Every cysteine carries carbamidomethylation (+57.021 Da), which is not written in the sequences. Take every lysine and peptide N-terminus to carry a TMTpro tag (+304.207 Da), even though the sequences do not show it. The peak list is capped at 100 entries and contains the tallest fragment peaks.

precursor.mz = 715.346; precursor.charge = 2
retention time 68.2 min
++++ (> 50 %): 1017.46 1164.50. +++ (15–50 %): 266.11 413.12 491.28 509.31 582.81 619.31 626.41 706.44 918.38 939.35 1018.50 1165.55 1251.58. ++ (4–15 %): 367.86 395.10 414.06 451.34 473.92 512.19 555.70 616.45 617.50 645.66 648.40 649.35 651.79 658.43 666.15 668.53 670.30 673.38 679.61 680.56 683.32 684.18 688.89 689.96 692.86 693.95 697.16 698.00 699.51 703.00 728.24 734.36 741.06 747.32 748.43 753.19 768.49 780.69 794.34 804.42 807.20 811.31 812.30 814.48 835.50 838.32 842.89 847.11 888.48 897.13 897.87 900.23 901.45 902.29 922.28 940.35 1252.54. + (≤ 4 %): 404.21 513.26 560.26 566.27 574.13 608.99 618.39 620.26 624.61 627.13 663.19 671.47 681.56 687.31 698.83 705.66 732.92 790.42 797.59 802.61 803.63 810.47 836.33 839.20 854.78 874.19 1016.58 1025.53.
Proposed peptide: WQQGNVFSC
Posterior probability: 0.99
Modifications: only the fixed ones
Formula: C57[13C]7H93N15[15N]2O18S
Measured neutral mass: 1428.677 Da
Annotated peaks: {"266.11": "y2", "413.12": "y3", "512.19": "y4", "683.32": "y6", "811.31": "y7", "939.35": "y8", "491.28": "b1", "619.31": "b2", "747.32": "b3", "804.42": "b4", "918.38": "b5", "1017.46": "b6", "1164.50": "b7", "1251.58": "b8", "395.10": "y3-H2O", "794.34": "y7-NH3", "922.28": "y8-NH3", "901.45": "b5-NH3", "706.44": "parent-H2O(2+)", "414.06": "y3 M+1", "513.26": "y4 M+1", "620.26": "b2 M+1", "684.18": "y6 M+1", "748.43": "b3 M+1", "812.30": "y7 M+1", "902.29": "b5-NH3 M+1", "940.35": "y8 M+1", "1018.50": "b6 M+1", "1165.55": "b7 M+1", "1252.54": "b8 M+1"}

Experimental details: The material is from Homo sapiens. Recorded for this sample: material: retina (macular punch inferior to fovea); mixed in multiplex: post-mortem interval 12 h and 18 h, 7 donors; fraction: high pH fraction 25% acetonitrile. Digestion: trypsin. Acquired on Orbitrap Eclipse with CID. MS2 resolution: low (0.5 m/z tolerance).